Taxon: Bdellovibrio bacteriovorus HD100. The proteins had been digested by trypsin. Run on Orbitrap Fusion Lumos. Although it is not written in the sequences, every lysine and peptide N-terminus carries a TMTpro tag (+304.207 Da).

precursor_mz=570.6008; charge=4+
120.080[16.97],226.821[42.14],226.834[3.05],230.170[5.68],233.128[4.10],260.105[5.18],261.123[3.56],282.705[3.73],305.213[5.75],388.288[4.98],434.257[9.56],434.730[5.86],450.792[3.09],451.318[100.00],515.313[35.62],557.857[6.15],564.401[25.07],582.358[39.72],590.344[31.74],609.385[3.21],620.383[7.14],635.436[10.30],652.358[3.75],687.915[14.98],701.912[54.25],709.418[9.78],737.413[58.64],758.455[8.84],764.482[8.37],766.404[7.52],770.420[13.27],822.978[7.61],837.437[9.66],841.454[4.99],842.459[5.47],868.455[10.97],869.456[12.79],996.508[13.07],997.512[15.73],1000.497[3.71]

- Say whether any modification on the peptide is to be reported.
  None to report.

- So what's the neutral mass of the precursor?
  Neutral mass: 2278.374 Da; formula: (m/z − 1.00728) × 4.

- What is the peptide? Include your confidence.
  #1 KYEIPYIEAIK | 0.99

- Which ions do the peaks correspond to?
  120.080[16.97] unassigned,226.821[42.14] unassigned,226.834[3.05] unassigned,230.170[5.68] unassigned,233.128[4.10] int PY-28,260.105[5.18] unassigned,261.123[3.56] int PY,282.705[3.73] y2^2,305.213[5.75] intact tag,388.288[4.98] unassigned,434.257[9.56] unassigned,434.730[5.86] unassigned,450.792[3.09] b2^2,451.318[100.00] y1,515.313[35.62] b3^2,557.857[6.15] unassigned,564.401[25.07] y2,582.358[39.72] unassigned,590.344[31.74] unassigned,609.385[3.21] unassigned,620.383[7.14] b5^2,635.436[10.30] y3,652.358[3.75] unassigned,687.915[14.98] unassigned,701.912[54.25] b6^2,709.418[9.78] unassigned,737.413[58.64] unassigned,758.455[8.84] b7^2,764.482[8.37] y4,766.404[7.52] unassigned,770.420[13.27] unassigned,822.978[7.61] b8^2,837.437[9.66] unassigned,841.454[4.99] unassigned,842.459[5.47] unassigned,868.455[10.97] unassigned,869.456[12.79] unassigned,996.508[13.07] unassigned,997.512[15.73] unassigned,1000.497[3.71] unassigned

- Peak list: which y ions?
  y1, y2, y3 and y4.

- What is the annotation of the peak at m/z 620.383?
  The peak at m/z 620.383 comes from b5^2, that is, the first 5 residues (KYEIP), charge 2+.

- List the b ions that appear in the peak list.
  b2, b3, b5, b6, b7 and b8.